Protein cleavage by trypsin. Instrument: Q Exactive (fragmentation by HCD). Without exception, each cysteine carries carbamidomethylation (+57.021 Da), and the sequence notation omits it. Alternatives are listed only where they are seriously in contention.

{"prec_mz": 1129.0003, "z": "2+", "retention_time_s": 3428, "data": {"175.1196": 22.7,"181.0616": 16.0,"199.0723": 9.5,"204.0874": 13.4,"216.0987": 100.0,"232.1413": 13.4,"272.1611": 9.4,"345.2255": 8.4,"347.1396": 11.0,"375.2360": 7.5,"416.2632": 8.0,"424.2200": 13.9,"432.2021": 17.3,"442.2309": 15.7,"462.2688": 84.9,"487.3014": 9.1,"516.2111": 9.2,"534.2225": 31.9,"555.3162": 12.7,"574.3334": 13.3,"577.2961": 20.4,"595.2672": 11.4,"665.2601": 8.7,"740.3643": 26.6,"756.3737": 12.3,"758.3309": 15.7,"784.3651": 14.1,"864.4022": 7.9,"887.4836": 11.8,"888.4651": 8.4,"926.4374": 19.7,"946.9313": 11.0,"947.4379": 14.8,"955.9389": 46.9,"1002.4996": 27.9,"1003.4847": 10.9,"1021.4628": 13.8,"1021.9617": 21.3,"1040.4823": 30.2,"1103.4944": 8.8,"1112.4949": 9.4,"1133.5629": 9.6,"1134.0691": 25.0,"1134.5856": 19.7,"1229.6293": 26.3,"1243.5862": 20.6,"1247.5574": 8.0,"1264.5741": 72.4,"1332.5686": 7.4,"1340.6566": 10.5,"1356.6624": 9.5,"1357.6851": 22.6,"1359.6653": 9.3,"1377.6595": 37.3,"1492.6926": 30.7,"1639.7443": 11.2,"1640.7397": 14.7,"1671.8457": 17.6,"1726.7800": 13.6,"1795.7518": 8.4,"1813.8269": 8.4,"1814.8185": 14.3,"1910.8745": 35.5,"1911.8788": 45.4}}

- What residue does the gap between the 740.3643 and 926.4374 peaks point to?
  Difference 186.0731, in line with tryptophan (W) (residue mass 186.0793).

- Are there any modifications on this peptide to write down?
  Negative.

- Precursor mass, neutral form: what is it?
  The calculation (m/z − 1.00728) × 2 returns 2255.986 Da.

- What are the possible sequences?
  SQMPSSFDLHSNWYDSSLR
Conf.: 99%

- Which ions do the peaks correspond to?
  175.1196  y1
375.2360  y3
462.2688  y4
577.2961  y5
740.3643  y6
926.4374  y7
1040.4823  y8
1264.5741  y10
1377.6595  y11
1492.6926  y12
1639.7443  y13
1726.7800  y14
1813.8269  y15
1910.8745  y16
955.9389  y16++
1021.4628  y17++
216.0987  b2
347.1396  b3
1795.7518  b15
1247.5574  y10-NH3
946.9313  y16-H2O++
199.0723  b2-NH3
1112.4949  b10-H2O
534.2225  int(PSSFD)
947.4379  y16-H2O++ isotope
1021.9617  y17++ isotope
1640.7397  y13 isotope
1814.8185  y15 isotope
1911.8788  y16 isotope

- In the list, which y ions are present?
  y1, y3, y4, y5, y6, y7, y8, y10, y11, y12, y13, y14, y15, y16 and y17.

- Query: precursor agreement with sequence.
  Referenced to the computed m/z of 1129.0026, the error is -2.0 ppm.

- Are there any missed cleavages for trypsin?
  None were missed.

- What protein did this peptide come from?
  Subtilisin-like protease SBT1.7 (SBT1.7, O65351, Arabidopsis thaliana), residues 39 to 57 (other genes whose proteins hold it: 4).